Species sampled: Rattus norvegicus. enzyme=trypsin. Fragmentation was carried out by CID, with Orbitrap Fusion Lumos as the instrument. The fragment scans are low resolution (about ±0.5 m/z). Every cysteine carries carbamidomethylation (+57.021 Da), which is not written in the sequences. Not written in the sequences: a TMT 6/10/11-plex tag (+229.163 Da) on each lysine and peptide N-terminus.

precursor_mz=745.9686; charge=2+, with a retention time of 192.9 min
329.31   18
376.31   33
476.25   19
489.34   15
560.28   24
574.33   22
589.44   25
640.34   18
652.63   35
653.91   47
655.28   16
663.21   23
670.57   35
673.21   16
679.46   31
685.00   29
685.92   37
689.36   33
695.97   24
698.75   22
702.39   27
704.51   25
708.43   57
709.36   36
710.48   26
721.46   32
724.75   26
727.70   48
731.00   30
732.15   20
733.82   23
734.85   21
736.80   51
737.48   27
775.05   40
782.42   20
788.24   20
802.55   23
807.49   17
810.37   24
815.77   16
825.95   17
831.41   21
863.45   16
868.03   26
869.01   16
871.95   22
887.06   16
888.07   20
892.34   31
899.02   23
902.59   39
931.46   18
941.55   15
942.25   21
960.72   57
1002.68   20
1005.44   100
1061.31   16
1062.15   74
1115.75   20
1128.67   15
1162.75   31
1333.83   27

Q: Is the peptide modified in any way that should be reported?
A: Modifications to report: none.

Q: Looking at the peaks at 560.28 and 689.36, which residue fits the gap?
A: Taking the difference yields 129.08, in agreement with glutamate (E), residue mass 129.04.

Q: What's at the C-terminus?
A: Lysine, symbol K.

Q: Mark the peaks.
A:
b1 329.31
y1 376.31
b2 476.25
y2 489.34
y3 560.28
b3 589.44
y4 689.36
precursor-H2O^2+ 736.80
b5 802.55
y6 902.59
b6 931.46
b7 1002.68
b8 1115.75
y8 1162.75

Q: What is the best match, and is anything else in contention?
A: VFLNVEALK
Match probability: 99%

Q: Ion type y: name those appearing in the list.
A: y1, y2, y3, y4, y6 and y8.

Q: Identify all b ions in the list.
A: b1, b2, b3, b5, b6, b7 and b8.